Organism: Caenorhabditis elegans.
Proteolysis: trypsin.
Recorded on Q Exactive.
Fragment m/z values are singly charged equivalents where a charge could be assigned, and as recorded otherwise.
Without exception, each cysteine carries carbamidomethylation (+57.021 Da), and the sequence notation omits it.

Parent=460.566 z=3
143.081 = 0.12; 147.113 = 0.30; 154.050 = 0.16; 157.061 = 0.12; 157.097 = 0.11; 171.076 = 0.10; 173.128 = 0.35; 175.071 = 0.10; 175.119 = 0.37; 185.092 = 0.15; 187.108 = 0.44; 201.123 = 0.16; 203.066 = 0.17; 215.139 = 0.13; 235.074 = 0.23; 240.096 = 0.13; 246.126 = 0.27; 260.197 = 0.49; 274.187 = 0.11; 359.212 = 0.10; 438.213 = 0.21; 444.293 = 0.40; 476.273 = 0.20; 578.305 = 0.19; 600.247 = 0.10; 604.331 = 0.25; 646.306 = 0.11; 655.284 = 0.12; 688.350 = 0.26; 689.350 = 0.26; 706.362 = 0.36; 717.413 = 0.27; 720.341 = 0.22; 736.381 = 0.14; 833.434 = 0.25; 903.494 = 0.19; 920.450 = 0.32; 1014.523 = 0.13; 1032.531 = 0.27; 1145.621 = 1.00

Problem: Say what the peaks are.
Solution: 147.113 [y1], 171.076 [b2-CH4SO], 235.074 [b2], 689.350 [y5], 903.494 [y7], 1014.523 [y8-H2O], 1032.531 [y8], 1145.621 [y9]

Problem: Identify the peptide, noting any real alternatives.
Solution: SM[+15.9949]LETLEEQRK, near certain, 99%

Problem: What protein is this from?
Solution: Putative rRNA methyltransferase (CELE_H06I04.3, Q9N5N9), residues 319 to 329.

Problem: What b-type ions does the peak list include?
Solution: b2.